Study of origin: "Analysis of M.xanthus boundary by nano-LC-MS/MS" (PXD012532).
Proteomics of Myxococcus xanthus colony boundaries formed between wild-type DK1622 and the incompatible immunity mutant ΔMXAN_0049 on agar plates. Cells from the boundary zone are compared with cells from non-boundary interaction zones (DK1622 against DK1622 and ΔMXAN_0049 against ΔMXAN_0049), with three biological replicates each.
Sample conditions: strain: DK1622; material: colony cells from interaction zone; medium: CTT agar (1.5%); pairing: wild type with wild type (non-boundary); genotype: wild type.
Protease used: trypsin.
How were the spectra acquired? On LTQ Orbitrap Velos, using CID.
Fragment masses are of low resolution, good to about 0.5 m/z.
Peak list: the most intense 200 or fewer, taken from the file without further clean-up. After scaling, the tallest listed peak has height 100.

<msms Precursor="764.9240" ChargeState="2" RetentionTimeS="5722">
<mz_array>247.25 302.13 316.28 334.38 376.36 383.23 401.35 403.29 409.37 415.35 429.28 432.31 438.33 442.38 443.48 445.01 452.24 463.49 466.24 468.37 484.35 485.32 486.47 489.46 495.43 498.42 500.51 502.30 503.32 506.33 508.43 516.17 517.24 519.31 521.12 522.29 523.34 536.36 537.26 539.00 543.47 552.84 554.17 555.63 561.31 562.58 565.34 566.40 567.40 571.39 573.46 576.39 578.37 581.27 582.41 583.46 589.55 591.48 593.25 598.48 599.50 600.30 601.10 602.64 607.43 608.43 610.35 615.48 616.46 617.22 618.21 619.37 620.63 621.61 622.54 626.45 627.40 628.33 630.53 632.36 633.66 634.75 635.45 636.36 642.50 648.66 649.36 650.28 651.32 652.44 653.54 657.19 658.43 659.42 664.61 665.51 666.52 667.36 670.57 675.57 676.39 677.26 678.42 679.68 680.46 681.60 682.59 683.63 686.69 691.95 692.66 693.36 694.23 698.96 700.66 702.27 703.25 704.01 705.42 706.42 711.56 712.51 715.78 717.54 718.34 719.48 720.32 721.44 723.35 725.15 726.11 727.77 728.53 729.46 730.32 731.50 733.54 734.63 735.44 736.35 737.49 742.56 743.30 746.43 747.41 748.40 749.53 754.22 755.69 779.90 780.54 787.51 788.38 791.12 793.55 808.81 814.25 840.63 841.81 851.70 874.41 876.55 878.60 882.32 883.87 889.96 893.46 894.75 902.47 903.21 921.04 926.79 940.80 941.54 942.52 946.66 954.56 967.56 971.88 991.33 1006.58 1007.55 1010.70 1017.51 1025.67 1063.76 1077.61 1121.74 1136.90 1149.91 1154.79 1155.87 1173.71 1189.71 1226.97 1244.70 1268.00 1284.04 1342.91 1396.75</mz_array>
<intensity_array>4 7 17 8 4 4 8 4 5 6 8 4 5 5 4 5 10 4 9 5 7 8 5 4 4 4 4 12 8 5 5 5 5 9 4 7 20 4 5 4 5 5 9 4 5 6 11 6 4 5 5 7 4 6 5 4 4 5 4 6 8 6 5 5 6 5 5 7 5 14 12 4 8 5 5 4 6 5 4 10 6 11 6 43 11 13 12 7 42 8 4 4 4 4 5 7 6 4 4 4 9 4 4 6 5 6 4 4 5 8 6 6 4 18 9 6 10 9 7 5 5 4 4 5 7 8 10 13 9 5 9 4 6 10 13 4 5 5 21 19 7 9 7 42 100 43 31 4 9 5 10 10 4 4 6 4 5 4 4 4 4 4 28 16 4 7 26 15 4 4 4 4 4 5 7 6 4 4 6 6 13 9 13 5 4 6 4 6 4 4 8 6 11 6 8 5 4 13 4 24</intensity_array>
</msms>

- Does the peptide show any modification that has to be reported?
  No modifications to list.

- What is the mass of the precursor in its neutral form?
  1527.833 Da, i.e. (m/z − 1.00728) × 2.

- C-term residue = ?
  Asparagine, symbol N.

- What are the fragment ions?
  466.24	y4
651.32	y6
893.46	y8
1006.58	y9
1077.61	y10
452.24	b5
523.34	b6
636.36	b7
878.60	b9
1396.75	b14
652.44	y6 M+1
1007.55	y9 M+1

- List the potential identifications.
  VLPAAALLEGQYGIN, 0.99